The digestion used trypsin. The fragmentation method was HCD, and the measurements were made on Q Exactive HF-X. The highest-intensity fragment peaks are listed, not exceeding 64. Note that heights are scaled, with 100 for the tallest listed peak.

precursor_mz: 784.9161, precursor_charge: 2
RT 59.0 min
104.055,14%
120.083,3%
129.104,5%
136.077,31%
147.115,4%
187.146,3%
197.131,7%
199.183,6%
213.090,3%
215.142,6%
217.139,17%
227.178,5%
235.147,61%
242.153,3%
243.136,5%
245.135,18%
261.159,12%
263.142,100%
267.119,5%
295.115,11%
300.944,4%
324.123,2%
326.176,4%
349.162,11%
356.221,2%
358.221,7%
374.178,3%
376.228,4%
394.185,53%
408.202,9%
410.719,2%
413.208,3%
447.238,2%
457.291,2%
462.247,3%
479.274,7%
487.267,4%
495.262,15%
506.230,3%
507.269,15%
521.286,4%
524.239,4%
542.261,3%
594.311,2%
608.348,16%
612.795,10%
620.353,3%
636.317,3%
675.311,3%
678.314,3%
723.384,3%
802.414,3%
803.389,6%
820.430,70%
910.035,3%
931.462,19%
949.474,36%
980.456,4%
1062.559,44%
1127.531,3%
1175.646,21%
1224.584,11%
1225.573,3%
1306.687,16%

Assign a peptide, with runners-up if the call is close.
1. VYMLIEPDLSFNK: firm, 99%

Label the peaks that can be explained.
263.142 = b2, 820.430 = y7, 235.147 = a2, 394.185 = b3, 1062.559 = y9, 949.474 = y8, 136.077 = imm(Y), 1175.646 = y10, 931.462 = y8-H2O, 245.135 = b2-H2O, 608.348 = y5, 1306.687 = y11, 495.262 = y4, 507.269 = b4, 104.055 = imm(M), 261.159 = y2, 295.115 = internal YM, 408.202 = internal YML, 479.274 = a4, 358.221 = internal MLI, 199.183 = internal LI-CO, 243.136 = internal IE, 227.178 = internal LI, 267.119 = internal YM-CO, 129.104 = y1-H2O, 326.176 = internal PDL, 521.286 = internal YMLI, 487.267 = internal MLIE, 147.115 = y1, 620.353 = b5, 802.414 = y7-H2O, 120.083 = imm(F), 413.208 = internal PDLS, 213.090 = internal PD, 356.221 = internal LIE, 410.719 = y7++
Likely also present: ITMPFEEQFWGGK, charge 2, m/z 785.38; its peaks: 215.142 = b2, 447.238 = y4, 594.311 = y5, 980.456 = y8, 1127.531 = y9, 1224.584 = y10